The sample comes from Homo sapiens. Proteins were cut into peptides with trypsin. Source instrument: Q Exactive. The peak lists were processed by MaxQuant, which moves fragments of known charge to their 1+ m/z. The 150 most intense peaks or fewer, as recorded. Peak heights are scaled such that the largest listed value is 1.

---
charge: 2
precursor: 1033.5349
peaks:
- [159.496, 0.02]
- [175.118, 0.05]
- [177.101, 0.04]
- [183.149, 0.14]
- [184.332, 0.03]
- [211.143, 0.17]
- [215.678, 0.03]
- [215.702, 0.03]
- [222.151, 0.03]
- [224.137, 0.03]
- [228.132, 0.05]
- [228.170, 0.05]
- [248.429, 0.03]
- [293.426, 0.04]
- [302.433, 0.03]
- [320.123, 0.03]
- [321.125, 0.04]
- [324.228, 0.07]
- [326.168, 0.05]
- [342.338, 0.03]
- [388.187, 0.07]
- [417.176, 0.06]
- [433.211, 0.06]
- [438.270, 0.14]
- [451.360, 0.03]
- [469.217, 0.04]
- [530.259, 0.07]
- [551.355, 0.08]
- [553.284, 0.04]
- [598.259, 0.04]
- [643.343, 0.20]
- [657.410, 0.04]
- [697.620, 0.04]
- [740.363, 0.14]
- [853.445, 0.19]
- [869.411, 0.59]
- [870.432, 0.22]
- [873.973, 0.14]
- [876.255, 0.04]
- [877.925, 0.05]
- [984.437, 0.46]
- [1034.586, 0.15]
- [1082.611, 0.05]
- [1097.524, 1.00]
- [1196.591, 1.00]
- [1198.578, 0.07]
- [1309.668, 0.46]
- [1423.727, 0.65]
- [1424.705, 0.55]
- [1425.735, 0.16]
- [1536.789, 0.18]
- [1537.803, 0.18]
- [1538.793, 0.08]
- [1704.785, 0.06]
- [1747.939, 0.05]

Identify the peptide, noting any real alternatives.
GFDPLLNLVLDGTIEYMR
Chance of being right: 99%

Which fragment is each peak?
y1	175.118
a2	177.101
PL-CO internal	183.149
PL internal	211.143
LN internal	228.132
b3	320.123
PLL internal	324.228
DPL internal	326.168
b4	417.176
PLLN internal	438.270
y3	469.217
b5	530.259
PLLNL internal	551.355
y4	598.259
b6	643.343
b7-NH3	740.363
b8-NH3	853.445
y7	869.411
y15++	873.973
y8	984.437
b10	1082.611
y9	1097.524
y10	1196.591
y11	1309.668
y12	1423.727
y13	1536.789
y13 isotope	1537.803

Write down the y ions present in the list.
y1, y3, y4, y7, y8, y9, y10, y11, y12, y13 and y15.

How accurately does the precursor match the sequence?
Error in ppm: -0.1 (calculated m/z 1033.5350).

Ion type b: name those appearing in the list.
b3, b4, b5, b6 and b10.

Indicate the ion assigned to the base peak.
The peak at m/z 1097.524 is the ion y9, which here means the last 9 residues (LDGTIEYMR), charge 1+.